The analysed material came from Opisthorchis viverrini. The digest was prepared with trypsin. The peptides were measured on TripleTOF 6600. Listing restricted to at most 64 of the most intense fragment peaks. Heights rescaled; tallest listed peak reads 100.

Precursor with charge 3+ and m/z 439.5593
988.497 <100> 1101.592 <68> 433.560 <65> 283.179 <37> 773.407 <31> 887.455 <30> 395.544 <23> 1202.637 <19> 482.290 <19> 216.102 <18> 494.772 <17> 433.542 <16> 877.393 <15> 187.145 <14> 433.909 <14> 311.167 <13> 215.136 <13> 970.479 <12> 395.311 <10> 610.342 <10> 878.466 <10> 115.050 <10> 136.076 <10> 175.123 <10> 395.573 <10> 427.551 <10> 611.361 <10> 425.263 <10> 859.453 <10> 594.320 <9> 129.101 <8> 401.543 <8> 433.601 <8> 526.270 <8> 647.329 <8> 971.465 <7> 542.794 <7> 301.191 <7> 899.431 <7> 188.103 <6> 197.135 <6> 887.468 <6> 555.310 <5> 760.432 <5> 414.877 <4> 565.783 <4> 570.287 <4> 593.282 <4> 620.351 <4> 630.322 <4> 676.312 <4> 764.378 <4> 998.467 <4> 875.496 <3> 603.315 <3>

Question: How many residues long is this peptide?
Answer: 12 residues long.

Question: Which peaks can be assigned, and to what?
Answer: 115.05 b2, 136.08 Y immonium, 188.10 a3, 311.17 b4-H2O, 425.26 y3, 433.56 p-H2O³⁺, 482.29 y4, 526.27 b6-H2O, 610.34 y5, 630.32 y11²⁺, 773.41 y6, 887.46 y7, 970.48 y8-H2O, 971.47 y8-NH3, 988.50 y8, 1101.59 y9, 1202.64 y10

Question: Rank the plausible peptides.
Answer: GGTLTNYQGHLR
Est. probability: 99%

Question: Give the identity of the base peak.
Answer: m/z 988.497 is labelled y8, which refers to the last 8 residues (TNYQGHLR), charge 1+.